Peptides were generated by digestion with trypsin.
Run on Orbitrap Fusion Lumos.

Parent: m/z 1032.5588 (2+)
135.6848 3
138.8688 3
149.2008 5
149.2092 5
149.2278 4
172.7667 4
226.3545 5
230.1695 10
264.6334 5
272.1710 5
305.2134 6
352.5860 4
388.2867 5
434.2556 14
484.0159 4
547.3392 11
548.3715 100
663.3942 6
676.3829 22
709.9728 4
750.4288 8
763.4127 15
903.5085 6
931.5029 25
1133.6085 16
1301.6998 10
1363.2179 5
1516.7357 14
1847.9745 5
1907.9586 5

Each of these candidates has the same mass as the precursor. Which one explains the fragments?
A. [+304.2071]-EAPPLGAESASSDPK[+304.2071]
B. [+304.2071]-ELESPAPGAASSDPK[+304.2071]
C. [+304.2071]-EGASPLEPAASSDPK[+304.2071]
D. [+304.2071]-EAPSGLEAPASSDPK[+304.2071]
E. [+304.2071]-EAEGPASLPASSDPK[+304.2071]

Answer: B
Matching the b and y ions to the spectrum gives 5 for A, 11 for B, 5 for C, 5 for D and 5 for E.

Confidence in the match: very strong
Matched peaks:
y2+: 548.3715
b6+: 931.5029
b3+: 676.3829
y9+: 1133.6085
b4+: 763.4127
b1+: 434.2556
b13+: 1516.7357
b2+: 547.3392
y11+: 1301.6998
y4+: 750.4288
a6+: 903.5085
tag ion: 305.2134
y3+: 663.3942